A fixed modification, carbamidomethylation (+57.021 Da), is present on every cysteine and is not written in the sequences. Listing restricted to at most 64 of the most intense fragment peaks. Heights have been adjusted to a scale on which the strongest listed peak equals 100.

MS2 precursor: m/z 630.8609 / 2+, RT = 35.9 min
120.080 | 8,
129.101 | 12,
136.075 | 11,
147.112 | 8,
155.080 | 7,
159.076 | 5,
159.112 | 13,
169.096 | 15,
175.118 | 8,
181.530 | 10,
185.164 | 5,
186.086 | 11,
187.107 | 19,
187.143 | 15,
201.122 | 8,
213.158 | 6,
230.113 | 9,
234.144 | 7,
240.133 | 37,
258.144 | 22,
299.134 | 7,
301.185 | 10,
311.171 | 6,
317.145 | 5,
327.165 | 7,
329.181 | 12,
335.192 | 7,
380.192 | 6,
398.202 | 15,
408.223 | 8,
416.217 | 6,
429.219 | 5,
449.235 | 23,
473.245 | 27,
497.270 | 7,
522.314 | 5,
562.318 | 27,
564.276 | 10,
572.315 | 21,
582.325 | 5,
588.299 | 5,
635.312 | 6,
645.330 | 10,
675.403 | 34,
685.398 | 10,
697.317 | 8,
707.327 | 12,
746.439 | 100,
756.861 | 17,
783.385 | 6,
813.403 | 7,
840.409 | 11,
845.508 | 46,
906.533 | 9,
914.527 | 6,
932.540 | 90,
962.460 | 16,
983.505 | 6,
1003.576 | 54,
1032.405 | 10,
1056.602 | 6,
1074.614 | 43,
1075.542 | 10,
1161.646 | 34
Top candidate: VSAASVALLNTSK (near certain, 99%)
Molecular formula: C54H97N15O19
Monoisotopic mass: 1259.7085 Da
Mass error: -1.0 ppm
Matched intensity: 69%
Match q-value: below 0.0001
Residues whose order the peaks leave open: none
Matched peaks:
- 129.101: y1-H2O
- 147.112: y1
- 159.076: int SA
- 159.112: a2
- 169.096: b2-H2O
- 187.107: b2
- 230.113: int SAA
- 234.144: y2
- 240.133: b3-H2O
- 258.144: b3
- 301.185: a4
- 311.171: b4-H2O
- 317.145: int SAAS
- 329.181: b4
- 335.192: y3
- 398.202: b5-H2O
- 416.217: b5
- 449.235: y4
- 497.270: b6-H2O
- 562.318: y5
- 572.315: y12-H2O++
- 675.403: y6
- 746.439: y7
- 845.508: y8
- 914.527: y9-H2O
- 932.540: y9
- 1003.576: y10
- 1056.602: y11-H2O
- 1074.614: y11
- 1161.646: y12

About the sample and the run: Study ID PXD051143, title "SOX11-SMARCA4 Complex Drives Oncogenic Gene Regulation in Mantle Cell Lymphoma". The sample analysed here came from Homo sapiens. Sample conditions: strain: JVM2; material: nuclear protein extract; genotype: BioID2-SOX11 fusion; treatment: doxycycline 0.1 ug/mL and biotin 50 uM; time: 24 h; extract: streptavidin pull-down of biotinylated proteins. Cleaved with trypsin. The mass spectrometer used was Orbitrap Fusion Lumos, with HCD as the fragmentation method.